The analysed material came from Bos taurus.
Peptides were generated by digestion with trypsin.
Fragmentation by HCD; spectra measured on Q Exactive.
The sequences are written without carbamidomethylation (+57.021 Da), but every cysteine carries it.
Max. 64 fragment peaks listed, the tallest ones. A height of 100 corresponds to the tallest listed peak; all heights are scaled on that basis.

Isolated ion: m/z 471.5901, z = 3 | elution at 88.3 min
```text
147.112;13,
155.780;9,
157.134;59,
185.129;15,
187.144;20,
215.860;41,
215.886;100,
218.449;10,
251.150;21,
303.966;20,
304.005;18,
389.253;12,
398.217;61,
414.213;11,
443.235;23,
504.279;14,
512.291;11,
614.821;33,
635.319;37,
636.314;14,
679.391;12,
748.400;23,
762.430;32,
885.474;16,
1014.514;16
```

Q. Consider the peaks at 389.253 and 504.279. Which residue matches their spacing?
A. The gap equals 115.026 and corresponds to aspartate (D), which has a residue mass of 115.027.

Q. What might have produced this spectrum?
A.
#1 ALTLEHIMDLTR | 0.99

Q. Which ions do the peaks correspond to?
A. 389.253 -> y3, 504.279 -> y4, 635.319 -> y5, 748.400 -> y6, 885.474 -> y7, 443.235 -> y7++, 1014.514 -> y8, 614.821 -> y10++, 185.129 -> b2, 157.134 -> a2

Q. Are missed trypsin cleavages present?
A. Missed cleavages: none.

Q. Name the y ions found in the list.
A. y3, y4, y5, y6, y7, y8 and y10.

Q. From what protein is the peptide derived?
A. Cytoplasmic dynein 1 heavy chain 1 (DYNC1H1, E1BDX8), residues 2465 to 2476.